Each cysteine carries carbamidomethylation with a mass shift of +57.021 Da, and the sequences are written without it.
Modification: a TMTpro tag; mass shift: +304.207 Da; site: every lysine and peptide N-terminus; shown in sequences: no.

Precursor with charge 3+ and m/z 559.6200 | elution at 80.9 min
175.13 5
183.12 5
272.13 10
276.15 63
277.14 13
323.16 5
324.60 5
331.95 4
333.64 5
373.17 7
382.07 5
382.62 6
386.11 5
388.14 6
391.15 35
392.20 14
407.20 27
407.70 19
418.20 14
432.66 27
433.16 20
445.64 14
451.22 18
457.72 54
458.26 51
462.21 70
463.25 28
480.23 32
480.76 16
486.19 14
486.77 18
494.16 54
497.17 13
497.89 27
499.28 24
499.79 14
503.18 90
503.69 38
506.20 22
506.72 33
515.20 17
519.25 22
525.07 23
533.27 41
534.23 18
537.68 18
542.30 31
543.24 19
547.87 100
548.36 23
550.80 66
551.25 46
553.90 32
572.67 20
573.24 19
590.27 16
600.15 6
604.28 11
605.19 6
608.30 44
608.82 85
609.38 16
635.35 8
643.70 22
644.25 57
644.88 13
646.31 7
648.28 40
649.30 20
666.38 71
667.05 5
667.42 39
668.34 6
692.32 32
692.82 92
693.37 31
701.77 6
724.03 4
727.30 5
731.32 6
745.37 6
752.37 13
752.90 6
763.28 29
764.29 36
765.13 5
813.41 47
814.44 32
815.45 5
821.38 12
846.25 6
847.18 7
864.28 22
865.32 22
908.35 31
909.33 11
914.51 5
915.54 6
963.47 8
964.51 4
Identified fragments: y1 +R at 175.13, y2 +T at 276.15, y3 +D at 391.15, y4 +A at 462.21, y5 +A at 533.27, y6 +D at 648.28, y6++ at 324.60, y7 +D at 763.28, y7++ at 382.07, y8 +T at 864.28, y8++ at 432.66, y9++ +F at 506.20, b1 +I at 418.20, b2 +T at 519.25, b3 +F at 666.38, b4 +F at 813.41, b5 +T at 914.51, b7++ +DD at 573.24, b8++ +A at 608.30, b9++ +A at 644.25, b10-H2O++ at 692.32, y5-H2O or b6++ at 515.20, p-H2O+++ at 553.90, y4 isotope at 463.25, y5 isotope at 534.23, y6 isotope at 649.30, b4 isotope at 814.44
Ranking:
1) ITFFTDDAADTR	almost certain
Formula: C68[13C]7H114N16[15N]2O25
Error: +0.2 ppm
Share of listed intensity explained: 34%
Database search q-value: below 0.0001
Protein's organism: Streptomyces formicae

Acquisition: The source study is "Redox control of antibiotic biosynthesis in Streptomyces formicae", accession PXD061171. The sample under study is from Streptomyces formicae. The sample: material: whole-cell biomass; medium: SFM agar; time: 5 days growth. Protease used: trypsin. Instrument: Orbitrap Eclipse (fragmentation by CID). Fragments were measured at unit resolution, so match them within 0.5 m/z.